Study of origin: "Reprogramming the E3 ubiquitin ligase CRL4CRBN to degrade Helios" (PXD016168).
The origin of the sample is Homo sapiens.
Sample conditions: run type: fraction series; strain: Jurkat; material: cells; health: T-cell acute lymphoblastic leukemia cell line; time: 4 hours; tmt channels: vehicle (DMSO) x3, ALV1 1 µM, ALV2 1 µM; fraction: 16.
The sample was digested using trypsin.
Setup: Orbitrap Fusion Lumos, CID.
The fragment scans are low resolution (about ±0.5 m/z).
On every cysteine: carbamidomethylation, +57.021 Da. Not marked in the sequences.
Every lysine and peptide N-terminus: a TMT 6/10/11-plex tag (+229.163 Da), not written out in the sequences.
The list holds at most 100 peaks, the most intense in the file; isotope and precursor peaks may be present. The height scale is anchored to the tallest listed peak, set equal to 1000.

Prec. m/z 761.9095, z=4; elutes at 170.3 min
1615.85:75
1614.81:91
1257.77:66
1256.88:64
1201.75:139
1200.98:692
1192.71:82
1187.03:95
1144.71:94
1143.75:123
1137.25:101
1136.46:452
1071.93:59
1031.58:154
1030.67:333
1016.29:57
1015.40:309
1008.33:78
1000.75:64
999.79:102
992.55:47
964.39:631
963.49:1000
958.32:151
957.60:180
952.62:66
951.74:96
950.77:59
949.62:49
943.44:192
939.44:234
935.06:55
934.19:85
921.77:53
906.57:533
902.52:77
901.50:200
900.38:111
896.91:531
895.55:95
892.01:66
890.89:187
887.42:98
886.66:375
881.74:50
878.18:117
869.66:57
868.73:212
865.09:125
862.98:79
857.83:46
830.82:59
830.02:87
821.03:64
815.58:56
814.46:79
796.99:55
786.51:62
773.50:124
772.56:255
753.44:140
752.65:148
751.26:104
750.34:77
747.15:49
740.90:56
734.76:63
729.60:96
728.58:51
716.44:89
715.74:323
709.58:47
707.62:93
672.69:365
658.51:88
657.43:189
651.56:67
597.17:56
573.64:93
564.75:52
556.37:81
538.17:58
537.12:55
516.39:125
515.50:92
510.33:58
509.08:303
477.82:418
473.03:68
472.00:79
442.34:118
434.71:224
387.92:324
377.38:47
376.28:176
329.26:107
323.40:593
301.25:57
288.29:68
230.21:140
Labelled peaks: {"301.25": "a1", "323.40": "y3^2", "329.26": "b1", "376.28": "y1", "377.38": "y1 M+1", "387.92": "y4^2", "442.34": "b2", "509.08": "y6^2", "556.37": "b3", "573.64": "y7^2", "651.56": "y8^2", "657.43": "b4", "658.51": "b4 M+1", "672.69": "y14^3", "715.74": "y15^3", "750.34": "b11^2", "772.56": "b5", "868.73": "y19^3", "901.50": "b6", "902.52": "b6 M+1", "906.57": "y20^3", "950.77": "b14^2", "951.74": "y13^2", "1008.33": "y14^2", "1015.40": "b15^2", "1030.67": "b7", "1031.58": "b7 M+1", "1136.46": "b17^2", "1143.75": "b8", "1144.71": "b8 M+1", "1200.98": "b18^2", "1614.81": "b12", "1615.85": "b12 M+1"}
Match: VLNTDEELINEDERELEELRK
Confidence: high, 99%
Close rivals: none
Modified residues: only the fixed ones; Elemental formula: C124[13C]8H220N32[15N]2O47; Theoretical neutral mass: 3043.6079 Da; Precursor error: +0.3 ppm; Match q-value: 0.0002; Protein: Zinc finger CCCH domain-containing protein 6 (ZC3H6, P61129)